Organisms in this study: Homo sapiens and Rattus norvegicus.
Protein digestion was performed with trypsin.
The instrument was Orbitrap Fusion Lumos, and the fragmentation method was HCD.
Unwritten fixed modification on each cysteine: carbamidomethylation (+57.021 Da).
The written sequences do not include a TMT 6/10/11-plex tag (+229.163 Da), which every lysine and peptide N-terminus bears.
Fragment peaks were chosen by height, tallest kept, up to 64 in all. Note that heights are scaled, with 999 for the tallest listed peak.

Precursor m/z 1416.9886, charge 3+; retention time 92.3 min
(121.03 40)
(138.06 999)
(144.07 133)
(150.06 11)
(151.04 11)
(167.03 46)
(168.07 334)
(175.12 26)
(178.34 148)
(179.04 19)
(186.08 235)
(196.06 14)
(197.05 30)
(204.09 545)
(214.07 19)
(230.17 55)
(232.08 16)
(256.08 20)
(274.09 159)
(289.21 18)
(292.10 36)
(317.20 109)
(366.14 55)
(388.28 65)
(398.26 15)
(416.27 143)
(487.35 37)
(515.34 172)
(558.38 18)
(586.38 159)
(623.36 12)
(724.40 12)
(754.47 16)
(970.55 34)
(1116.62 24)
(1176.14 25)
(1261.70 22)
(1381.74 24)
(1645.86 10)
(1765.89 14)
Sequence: unassigned